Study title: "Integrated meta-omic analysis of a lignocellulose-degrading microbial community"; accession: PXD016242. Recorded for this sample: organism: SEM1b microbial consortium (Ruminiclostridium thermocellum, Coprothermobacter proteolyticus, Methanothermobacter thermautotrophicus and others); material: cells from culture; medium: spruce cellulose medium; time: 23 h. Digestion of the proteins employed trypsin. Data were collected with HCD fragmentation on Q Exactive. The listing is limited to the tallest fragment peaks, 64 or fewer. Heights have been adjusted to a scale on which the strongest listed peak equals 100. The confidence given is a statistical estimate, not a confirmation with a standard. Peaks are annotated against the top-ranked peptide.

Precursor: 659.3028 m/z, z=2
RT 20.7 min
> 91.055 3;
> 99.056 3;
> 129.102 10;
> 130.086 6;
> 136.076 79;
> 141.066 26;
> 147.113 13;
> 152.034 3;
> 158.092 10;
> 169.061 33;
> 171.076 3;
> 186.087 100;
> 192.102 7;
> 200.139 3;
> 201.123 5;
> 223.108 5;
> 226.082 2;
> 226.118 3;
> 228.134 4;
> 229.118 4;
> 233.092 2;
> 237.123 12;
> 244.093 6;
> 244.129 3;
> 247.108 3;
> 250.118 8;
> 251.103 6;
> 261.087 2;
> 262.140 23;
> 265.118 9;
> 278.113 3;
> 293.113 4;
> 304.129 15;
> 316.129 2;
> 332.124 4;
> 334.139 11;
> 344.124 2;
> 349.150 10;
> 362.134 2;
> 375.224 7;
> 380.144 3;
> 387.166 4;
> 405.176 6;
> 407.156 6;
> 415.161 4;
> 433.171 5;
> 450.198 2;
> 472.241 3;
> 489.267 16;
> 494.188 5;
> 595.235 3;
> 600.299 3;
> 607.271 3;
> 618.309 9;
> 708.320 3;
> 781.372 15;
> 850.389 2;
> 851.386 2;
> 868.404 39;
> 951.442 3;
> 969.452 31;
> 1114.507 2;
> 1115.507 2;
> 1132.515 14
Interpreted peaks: 129.102 [y1-H2O]; 130.086 [y1-NH3]; 136.076 [imm. Y]; 147.113 [y1]; 158.092 [a2]; 169.061 [b2-NH3]; 186.087 [b2]; 200.139 [int(NI-CO)]; 201.123 [int(ID-CO)]; 223.108 [int(SY-CO)]; 226.082 [int(EN-H2O)]; 228.134 [int(NI)]; 229.118 [int(ID)]; 233.092 [int(SY-H2O)]; 237.123 [int(YT-CO)]; 244.093 [int(EN)]; 244.129 [y2-H2O]; 247.108 [int(YT-H2O)]; 250.118 [int(NY-CO)]; 251.103 [int(SY)]; 262.140 [y2]; 265.118 [int(YT)]; 278.113 [int(NY)]; 293.113 [int(YE)]; 332.124 [b3-NH3]; 349.150 [b3]; 362.134 [int(SYE-H2O)]; 375.224 [y3]; 380.144 [int(SYE)]; 407.156 [int(YEN)]; 433.171 [b4-NH3]; 450.198 [b4]; 472.241 [y4-NH3]; 489.267 [y4]; 494.188 [int(SYEN)]; 600.299 [y5-H2O]; 618.309 [y5]; 781.372 [y6]; 850.389 [y7-H2O]; 851.386 [y7-H2O iso1]; 868.404 [y7]; 951.442 [y8-H2O]; 969.452 [y8]; 1114.507 [y9-H2O]; 1115.507 [y9-H2O iso1]; 1132.515 [y9]
What it could be:
- ANYTSYENIDK, 0.99
PTMs: none
Precursor mass error: +2.0 ppm
Explained intensity: 84%
Bonds covered: 9 of 10
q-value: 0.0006
Source protein: Elongation factor Tu (tuf, A3DJ00)
Location: 42-52
Taxon: Acetivibrio thermocellus
Measured neutral mass: 1316.591 Da